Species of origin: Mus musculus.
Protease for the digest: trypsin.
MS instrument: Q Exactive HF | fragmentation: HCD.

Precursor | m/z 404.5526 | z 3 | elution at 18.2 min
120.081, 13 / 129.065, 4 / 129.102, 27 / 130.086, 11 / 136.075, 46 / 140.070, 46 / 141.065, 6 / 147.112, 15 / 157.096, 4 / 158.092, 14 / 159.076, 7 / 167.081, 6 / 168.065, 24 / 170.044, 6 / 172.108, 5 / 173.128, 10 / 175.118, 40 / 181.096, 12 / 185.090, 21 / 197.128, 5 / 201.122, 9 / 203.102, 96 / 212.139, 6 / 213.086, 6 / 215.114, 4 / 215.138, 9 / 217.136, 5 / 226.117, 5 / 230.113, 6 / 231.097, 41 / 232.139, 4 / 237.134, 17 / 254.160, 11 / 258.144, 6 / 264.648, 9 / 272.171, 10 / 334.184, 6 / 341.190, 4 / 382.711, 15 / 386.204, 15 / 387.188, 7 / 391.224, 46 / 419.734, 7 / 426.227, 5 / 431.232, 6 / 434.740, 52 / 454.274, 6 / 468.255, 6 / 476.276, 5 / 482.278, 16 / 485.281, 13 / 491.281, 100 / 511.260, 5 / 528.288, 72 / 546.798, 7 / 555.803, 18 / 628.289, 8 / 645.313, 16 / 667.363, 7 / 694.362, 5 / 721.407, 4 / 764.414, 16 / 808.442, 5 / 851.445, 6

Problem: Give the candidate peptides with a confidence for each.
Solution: TELSPRPGAAGR
Estimated confidence: 99%

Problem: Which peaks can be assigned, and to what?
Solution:
129.065 → int. GA
157.096 → int. SP-CO
158.092 → y1-NH3+
167.081 → int. SP-H2O
173.128 → int. LS-CO
175.118 → y1+
185.090 → int. SP
201.122 → int. LS
203.102 → a2+
213.086 → b2-H2O+
215.114 → y2-NH3+
226.117 → int. PGA
231.097 → b2+
232.139 → y2+
254.160 → int. PR
264.648 → y6++
334.184 → y7-NH3++
341.190 → int. SPR
382.711 → y8-NH3++
391.224 → y8++
426.227 → y9-NH3++
431.232 → y5+
434.740 → y9++
454.274 → int. LSPR
482.278 → y10-H2O++
491.281 → y10++
511.260 → y6-NH3+
528.288 → y6+
546.798 → y11-H2O++
555.803 → y11++
667.363 → y7-NH3+
764.414 → y8-NH3+
851.445 → y9-NH3+

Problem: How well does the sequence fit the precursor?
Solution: Taking 404.5546 as the calculated m/z, the error equals -4.8 ppm.